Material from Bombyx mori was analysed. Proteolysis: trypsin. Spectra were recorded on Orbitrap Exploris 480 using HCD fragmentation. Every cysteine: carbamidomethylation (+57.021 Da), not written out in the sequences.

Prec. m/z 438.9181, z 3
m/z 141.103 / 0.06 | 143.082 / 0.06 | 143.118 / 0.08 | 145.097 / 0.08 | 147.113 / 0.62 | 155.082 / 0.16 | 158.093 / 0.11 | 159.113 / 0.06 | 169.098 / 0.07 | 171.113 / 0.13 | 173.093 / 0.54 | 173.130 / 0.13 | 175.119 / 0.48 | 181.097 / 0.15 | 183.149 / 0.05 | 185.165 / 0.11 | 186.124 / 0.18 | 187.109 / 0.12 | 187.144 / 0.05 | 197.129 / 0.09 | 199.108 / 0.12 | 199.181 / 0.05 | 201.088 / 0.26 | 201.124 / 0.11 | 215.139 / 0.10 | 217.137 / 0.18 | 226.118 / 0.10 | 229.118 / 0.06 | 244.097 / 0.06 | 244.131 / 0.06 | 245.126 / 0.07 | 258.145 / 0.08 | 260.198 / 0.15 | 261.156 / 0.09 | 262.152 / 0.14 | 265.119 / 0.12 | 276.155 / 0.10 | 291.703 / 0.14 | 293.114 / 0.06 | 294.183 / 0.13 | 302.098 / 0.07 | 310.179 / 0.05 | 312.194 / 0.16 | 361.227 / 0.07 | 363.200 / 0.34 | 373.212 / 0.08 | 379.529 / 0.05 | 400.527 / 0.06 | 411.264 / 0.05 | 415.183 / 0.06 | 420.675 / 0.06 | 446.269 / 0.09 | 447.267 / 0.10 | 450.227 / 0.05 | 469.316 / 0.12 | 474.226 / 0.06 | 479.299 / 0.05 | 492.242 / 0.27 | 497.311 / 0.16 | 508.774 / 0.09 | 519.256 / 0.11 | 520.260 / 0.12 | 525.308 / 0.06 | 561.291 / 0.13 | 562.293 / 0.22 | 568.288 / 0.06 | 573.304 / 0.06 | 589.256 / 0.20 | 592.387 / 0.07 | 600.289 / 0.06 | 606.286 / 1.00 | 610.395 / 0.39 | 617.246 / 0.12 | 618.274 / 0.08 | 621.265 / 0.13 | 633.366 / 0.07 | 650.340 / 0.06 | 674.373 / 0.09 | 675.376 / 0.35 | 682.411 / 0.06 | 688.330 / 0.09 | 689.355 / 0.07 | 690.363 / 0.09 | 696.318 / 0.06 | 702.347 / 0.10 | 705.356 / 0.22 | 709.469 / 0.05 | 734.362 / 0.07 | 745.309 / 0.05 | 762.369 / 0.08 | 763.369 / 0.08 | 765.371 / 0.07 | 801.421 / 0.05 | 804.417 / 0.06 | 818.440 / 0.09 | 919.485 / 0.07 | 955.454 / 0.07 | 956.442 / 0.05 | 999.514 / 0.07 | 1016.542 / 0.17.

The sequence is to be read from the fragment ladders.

Given a precursor m/z of 438.9181 and a charge of 3+, the neutral mass equals 1313.732 Da.

With water plus a proton (19.018) as the starting point, the y ladder from the C-terminus reads:
y1 175.119: +156.101 = R
y2 262.152: +87.033 = S
y3 363.200: +101.048 = T
y4 492.242: +129.042 = E
y5 606.286: +114.044 = N
y6 705.356: +99.070 = V
y7 818.440: +113.084 = L/I
y8 919.485: +101.045 = T
y9 1016.542: +97.057 = P
From the last y ion to the intact peptide (MH+): 298.20 = a gap (residues unknown)

b series, N-terminal residue first, counted from a proton (1.007):
b2 171.113: +170.106 = tentatively A + V, or G + L/I, order unknown
b? 497.311: +326.198 = a gap (residues unknown)
b? 610.395: +113.084 = L/I
b? 709.469: +99.074 = V

Joining the ladders at b 171.113 and y 1016.542: 128.09 = K

From these steps alone: (170.106 Da)KPTLVNETSR. L is written for L/I.

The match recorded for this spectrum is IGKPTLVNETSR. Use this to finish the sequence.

IG weighs 170.106, for the gap of 170.106.
Its calculated mass is 1313.730 Da, and the precursor gives 1313.732.

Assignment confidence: 99%
Assignments: b(3)-18^2+ = 141.103, a(2) = 143.118, y(1)-17 = 158.093, b(2) = 171.113, y(1) = 175.119, y(2)-17 = 245.126, y(2) = 262.152, internal PTL-18 = 294.183, internal PTL = 312.194, y(3) = 363.200, internal PTLV = 411.264, a(5) = 469.316, b(5)-18 = 479.299, y(4) = 492.242, b(5) = 497.311, y(9)^2+ = 508.774, internal PTLVN = 525.308, y(5)-17 = 589.256, b(6)-18 = 592.387, y(5) = 606.286, b(6) = 610.395, y(6)-17 = 688.330, y(6) = 705.356, b(7) = 709.469, y(7)-17 = 801.421, y(7) = 818.440, y(8) = 919.485, y(9)-17 = 999.514, y(9) = 1016.542